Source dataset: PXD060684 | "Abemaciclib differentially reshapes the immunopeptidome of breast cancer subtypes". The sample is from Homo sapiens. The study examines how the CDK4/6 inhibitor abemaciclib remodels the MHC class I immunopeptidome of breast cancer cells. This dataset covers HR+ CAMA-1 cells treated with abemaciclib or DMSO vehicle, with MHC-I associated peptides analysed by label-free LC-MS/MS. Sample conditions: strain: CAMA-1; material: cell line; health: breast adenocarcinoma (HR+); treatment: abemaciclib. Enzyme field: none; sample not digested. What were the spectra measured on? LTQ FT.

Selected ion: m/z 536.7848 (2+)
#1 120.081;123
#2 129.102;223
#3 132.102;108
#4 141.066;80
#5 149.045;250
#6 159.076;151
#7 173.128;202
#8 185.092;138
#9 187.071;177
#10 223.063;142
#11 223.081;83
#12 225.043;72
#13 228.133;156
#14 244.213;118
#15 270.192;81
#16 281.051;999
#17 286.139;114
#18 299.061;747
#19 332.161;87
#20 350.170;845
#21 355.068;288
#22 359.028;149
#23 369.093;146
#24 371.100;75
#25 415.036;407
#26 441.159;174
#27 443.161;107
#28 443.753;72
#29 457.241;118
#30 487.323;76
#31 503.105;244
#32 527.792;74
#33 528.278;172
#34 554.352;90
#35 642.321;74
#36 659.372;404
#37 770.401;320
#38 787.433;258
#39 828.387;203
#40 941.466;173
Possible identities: {"GEVQGDNKLL": "99%"}
Chemical formula: C45H77N13O17
Calculated monoisotopic mass: 1071.5560 Da
Error: -0.9 ppm
Bonds covered: 6 of 9
Fragment matches:
y1: 132.102
y4: 487.323
y6: 659.372
y7: 787.433
y8(2+): 443.753
b2: 187.071
b3: 286.139
b8: 828.387
b9: 941.466
y7-NH3: 770.401
a2: 159.076